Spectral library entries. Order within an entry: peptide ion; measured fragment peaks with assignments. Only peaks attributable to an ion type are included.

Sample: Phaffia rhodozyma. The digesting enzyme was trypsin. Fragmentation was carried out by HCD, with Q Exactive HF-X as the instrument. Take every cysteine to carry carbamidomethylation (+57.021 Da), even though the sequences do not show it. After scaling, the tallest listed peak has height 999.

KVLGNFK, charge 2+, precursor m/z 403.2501
120.081	629	imm F
129.102	999	y1-H2O
130.086	106	y1-NH3
147.113	175	y1
285.155	143	internal LGN
294.181	150	y2
394.737	163	p-NH3^2
465.246	283	y4
578.329	883	y5
677.398	530	y6
Confidence: firm, 99%

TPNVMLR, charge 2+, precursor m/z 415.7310
171.113	373	a2
175.119	307	y1
199.108	197	b2
288.203	211	y2
311.170	94	internal PNV
356.694	200	y6-NH3^2
365.207	775	y6^2
419.243	479	y3
518.311	447	y4
615.329	139	y5-NH3
632.354	999	y5
729.403	191	y6
Confidence: firm, 99%